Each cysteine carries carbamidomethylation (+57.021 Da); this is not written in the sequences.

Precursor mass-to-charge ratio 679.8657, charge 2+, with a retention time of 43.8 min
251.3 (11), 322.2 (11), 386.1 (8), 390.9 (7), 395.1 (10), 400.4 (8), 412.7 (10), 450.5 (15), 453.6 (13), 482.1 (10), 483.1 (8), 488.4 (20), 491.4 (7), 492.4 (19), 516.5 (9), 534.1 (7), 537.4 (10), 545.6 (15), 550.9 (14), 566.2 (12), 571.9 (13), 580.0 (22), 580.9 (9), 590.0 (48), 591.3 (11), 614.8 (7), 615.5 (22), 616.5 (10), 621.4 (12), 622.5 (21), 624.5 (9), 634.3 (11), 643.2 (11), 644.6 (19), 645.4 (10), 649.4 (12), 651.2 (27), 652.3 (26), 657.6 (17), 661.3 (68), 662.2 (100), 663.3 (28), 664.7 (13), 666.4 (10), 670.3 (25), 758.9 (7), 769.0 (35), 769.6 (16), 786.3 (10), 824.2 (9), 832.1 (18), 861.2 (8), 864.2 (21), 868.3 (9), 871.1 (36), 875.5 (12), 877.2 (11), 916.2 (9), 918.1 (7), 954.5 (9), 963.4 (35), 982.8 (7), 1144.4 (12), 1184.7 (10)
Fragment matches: 390.9: y3, 769.0: y7, 916.2: y8, 1144.4: y10, 590.0: b5, 871.1: b8
Matches:
#1 TLDLFPAIPDEK | 90%
Mods: none
Chemical formula: C63H99N13O20
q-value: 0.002
Protein match: Delta-aminolevulinic acid dehydratase (Amuc_1730, B2UMJ2)
Species: Akkermansia muciniphila
Precursor neutral mass: 1357.717 Da

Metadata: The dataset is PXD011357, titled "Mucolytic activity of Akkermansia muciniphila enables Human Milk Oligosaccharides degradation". Sampled organism(s): Akkermansia muciniphila ATCC BAA-835. The study asks whether Akkermansia muciniphila can grow on human milk and degrade human milk oligosaccharides using its mucin-degrading enzymes. Label-free proteomics compared cells grown in basal medium with purified mucin (15 h) against cells grown with 10% human milk (48 h), with 4 biological replicates each and each gel lane cut into three slices. Recorded for this sample: strain: Muc T (ATCC BAA-835); material: cells; genotype: wild type; medium: basal medium with 0.5% purified mucin; time: 15 h. The peptides come from proteins digested with trypsin. Precursors were fragmented using CID; instrument: LTQ Orbitrap. The fragment scans are low resolution (about ±0.5 m/z).